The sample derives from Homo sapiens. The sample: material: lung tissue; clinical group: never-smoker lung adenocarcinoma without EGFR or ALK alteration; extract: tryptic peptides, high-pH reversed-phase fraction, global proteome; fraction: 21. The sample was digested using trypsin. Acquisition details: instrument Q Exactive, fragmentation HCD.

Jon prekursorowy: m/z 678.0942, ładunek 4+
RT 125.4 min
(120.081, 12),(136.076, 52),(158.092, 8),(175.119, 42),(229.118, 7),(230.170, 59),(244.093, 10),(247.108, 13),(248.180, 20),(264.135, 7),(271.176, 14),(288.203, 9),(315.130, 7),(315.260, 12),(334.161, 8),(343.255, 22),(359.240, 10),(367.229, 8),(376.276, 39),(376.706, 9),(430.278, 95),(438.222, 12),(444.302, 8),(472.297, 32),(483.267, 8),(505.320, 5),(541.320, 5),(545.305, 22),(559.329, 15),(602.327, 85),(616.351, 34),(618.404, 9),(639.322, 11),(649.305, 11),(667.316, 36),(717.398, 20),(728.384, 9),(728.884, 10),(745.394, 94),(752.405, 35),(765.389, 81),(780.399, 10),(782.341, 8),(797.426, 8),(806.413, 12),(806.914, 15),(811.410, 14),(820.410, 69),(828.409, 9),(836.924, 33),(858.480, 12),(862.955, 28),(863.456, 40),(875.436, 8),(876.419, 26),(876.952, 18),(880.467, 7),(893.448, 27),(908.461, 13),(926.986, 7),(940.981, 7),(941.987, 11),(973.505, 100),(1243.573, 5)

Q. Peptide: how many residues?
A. It has 23 residues.

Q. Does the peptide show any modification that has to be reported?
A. Yes, the peptide carries a TMT 6/10/11-plex tag on the N-terminus and oxidation on M11.

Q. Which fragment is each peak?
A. 175.119 (y1) | 288.203 (y2) | 359.240 (y3) | 430.278 (y4) | 545.305 (y5) | 602.327 (y6) | 765.389 (y7) | 893.448 (y8) | 343.255 (b1) | 472.297 (b2) | 559.329 (b3) | 616.351 (b4) | 745.394 (b5) | 858.480 (b6) | 973.505 (b7) | 158.092 (y1-NH3) | 271.176 (y2-NH3) | 875.436 (y8-H2O) | 876.419 (y8-NH3) | 438.222 (y8-H2O 2+) | 541.320 (b3-H2O) | 315.260 (a1) | 444.302 (a2) | 717.398 (a5) | 229.118 (internal LD) | 244.093 (internal GDA) | 315.130 (internal GDAA) | 136.076 (Imm-Y) | 230.170 (tag ion)

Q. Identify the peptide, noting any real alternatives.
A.
1. [TMT6plex]-IESGELDPERM[Oxidation]GSGIQYGDAALR, probability 90%

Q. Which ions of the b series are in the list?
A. b1, b2, b3, b4, b5, b6 and b7.

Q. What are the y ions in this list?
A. y1, y2, y3, y4, y5, y6, y7 and y8.

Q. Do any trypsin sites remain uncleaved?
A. 1, on the C-terminal side of R10.

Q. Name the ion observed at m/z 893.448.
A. At m/z 893.448 the ion is y8, which denotes the last 8 residues (QYGDAALR), charge 1+.